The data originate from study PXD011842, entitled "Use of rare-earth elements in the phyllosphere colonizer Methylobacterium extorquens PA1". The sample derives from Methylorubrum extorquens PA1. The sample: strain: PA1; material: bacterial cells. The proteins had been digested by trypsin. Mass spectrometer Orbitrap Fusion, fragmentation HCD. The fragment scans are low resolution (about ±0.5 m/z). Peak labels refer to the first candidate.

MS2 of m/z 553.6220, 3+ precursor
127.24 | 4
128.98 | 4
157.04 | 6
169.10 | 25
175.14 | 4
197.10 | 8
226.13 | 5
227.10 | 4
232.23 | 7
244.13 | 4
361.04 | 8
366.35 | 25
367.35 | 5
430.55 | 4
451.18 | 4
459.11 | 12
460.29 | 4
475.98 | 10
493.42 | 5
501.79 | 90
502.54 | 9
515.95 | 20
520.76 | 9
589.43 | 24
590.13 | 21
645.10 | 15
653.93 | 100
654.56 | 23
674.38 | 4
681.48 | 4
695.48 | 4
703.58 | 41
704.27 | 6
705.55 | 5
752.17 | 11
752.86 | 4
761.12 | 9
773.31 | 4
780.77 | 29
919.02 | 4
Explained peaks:
* 175.14 = y1
* 232.23 = y2
* 361.04 = y3
* 475.98 = y4
* 366.35 = y6^2+
* 515.95 = y9^2+
* 589.43 = y10^2+
* 653.93 = y11^2+
* 703.58 = y12^2+
* 752.17 = y13^2+
* 501.79 = y13^3+
* 780.77 = y14^2+
* 520.76 = y14^3+
* 128.98 = a2
* 226.13 = a3
* 459.11 = y8^2+ or y4-17
* 645.10 = y11-18^2+ or y11-17^2+
Best candidate: VGPVEFLGEVRDEGR
How sure: 99%
Molecular formula: C72H115N21O24 | Bonds covered: 11 of 14 | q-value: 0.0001 | Protein: Protein translocase subunit SecE (secE, A0A2N9ALB9) | Protein positions: 65-79 | Measured neutral mass: 1657.844 Da | Residues the ladder does not order: L7-E9, V10-R11